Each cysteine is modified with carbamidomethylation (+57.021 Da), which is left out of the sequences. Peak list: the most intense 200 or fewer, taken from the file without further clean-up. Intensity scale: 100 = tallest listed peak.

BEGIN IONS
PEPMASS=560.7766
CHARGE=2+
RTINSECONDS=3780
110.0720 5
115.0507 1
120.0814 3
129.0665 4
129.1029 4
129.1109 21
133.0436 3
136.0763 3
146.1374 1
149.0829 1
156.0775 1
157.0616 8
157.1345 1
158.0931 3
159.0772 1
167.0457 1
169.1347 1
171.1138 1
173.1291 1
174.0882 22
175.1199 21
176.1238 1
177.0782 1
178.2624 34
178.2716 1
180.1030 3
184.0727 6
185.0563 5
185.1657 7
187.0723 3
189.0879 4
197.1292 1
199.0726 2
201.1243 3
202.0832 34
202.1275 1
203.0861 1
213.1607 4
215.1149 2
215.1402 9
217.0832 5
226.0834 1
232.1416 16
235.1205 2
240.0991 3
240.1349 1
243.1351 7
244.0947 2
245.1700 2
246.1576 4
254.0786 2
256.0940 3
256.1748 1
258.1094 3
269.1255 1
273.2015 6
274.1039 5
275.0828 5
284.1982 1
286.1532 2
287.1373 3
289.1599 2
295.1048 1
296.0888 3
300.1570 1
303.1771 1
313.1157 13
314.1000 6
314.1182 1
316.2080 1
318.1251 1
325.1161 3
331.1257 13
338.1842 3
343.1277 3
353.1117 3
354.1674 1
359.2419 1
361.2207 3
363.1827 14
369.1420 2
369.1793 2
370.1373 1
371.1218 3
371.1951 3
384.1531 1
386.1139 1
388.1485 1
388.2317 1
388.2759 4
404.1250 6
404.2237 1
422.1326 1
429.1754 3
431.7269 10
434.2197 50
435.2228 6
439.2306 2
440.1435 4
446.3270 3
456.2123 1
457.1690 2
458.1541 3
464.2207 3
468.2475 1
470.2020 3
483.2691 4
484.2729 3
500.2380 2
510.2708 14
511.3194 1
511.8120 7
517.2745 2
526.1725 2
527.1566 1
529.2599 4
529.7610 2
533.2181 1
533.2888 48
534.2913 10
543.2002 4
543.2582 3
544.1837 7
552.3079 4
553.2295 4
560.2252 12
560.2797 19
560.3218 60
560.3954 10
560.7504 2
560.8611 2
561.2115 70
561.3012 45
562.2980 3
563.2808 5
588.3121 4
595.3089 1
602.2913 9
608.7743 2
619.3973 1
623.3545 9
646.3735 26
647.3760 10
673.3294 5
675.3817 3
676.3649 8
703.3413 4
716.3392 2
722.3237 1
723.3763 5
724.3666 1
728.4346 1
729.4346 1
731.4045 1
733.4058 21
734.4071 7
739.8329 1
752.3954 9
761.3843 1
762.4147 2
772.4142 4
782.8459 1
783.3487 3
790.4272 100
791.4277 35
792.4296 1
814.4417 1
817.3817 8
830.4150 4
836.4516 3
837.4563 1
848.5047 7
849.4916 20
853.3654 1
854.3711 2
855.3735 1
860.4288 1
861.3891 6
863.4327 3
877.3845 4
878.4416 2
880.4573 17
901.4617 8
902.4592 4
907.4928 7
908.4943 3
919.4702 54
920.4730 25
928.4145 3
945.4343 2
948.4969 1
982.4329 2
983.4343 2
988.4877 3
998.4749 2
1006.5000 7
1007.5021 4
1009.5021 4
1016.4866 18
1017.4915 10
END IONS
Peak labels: 175.1199 = y1 | 232.1416 = y2 | 363.1827 = y3 | 434.2197 = y4 | 533.2888 = y5 | 646.3735 = y6 | 733.4058 = y7 | 790.4272 = y8 | 919.4702 = y9 | 1006.5000 = y10 | 202.0832 = b2 | 331.1257 = b3 | 388.1485 = b4 | 158.0931 = y1-17 | 215.1149 = y2-17 | 772.4142 = y8-18 | 901.4617 = y9-18 | 988.4877 = y10-18 | 184.0727 = b2-18 | 185.0563 = b2-17 | 313.1157 = b3-18 | 314.1000 = b3-17 | 370.1373 = b4-18 | 371.1218 = b4-17 | 457.1690 = b5-18 | 458.1541 = b5-17 | 174.0882 = a2 | 159.0772 = internal EG-28 | 171.1138 = internal VA | 173.1291 = internal SL-28 | 185.1657 = internal LV-28 | 187.0723 = internal EG | 189.0879 = internal SE-28 | 199.0726 = internal SE-18 | 201.1243 = internal SL | 203.0861 = internal AM | 213.1607 = internal LV | 217.0832 = internal SE | 256.0940 = internal SEG-18 | 274.1039 = internal SEG | 284.1982 = internal LVA | 176.1238 = y1 iso1 | 314.1182 = b3-18 iso1 | 435.2228 = y4 iso1 | 534.2913 = y5 iso1 | 647.3760 = y6 iso1 | 734.4071 = y7 iso1 | 791.4277 = y8 iso1 | 792.4296 = y8 iso2 | 902.4592 = y9-18 iso1 | 920.4730 = y9 iso1 | 1007.5021 = y10 iso1
Sequence: NSEGSLVAMGR [high, 99%]
Modified residues: none
Chemical formula: C44H77N15O17S
Theoretical neutral mass: 1119.5343 Da
Error: +3.9 ppm
Explained intensity: 46%
Organism: Rhizobium etli
Stretches of unproven order: none

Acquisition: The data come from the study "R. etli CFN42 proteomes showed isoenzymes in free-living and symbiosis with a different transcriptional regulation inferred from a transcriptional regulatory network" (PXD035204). Sample organism: Rhizobium etli CFN 42. Experimental condition: strain: CFN42; material: bacteroids from root nodules; setting: symbiosis with Phaseolus vulgaris; time: 18 days post-inoculation. The digest was prepared with trypsin. Instrument: LTQ (fragmentation by HCD).